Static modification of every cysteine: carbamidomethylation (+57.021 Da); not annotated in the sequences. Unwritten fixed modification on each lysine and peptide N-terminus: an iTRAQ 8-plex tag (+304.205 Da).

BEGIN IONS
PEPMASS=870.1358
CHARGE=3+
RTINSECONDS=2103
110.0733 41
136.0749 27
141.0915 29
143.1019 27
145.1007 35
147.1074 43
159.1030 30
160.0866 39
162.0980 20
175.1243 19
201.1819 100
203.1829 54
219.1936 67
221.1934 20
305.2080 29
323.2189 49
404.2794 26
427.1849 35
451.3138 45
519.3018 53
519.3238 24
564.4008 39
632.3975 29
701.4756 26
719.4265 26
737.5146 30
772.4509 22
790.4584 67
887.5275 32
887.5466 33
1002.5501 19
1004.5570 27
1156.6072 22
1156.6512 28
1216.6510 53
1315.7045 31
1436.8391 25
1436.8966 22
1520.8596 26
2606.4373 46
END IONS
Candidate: VDISAPDVDVHGPDWHLK
Match probability: 99%
Not ruled out: none
Modified residues: only the fixed ones
Error: -1.9 ppm
Bond coverage: 13 of 17
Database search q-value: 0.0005
Protein match: AHNAK nucleoprotein (Ahnak, E9Q616)
Position in protein: 4412-4429
Taxon: Mus musculus
Precursor neutral mass: 2607.386 Da
Peak labels:
mz,ion
790.4584,b5
1216.6510,b9
519.3018,b2
451.3138,y1
110.0733,Imm-H
564.4008,y2
427.1849,PDVD internal
887.5466,y4
887.5275,b6
1315.7045,b10
632.3975,b3
1156.6512,y7
719.4265,b4
404.2794,b1
772.4509,b5-18
1002.5501,b7

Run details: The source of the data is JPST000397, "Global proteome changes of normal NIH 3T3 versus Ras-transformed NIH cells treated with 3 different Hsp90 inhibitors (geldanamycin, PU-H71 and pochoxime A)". The sample is from Mus musculus. Sample details: material: cultured fibroblast cells; time: 24 h treatment; medium: DMEM with 10% fetal bovine serum; mixed in run: normal NIH-3T3 and Ras-transformed NIH-3T3 cells treated with vehicle (DMSO), geldanamycin, PU-H71 or pochoxime A. Protein cleavage by trypsin. The measurements were made on TripleTOF 5600.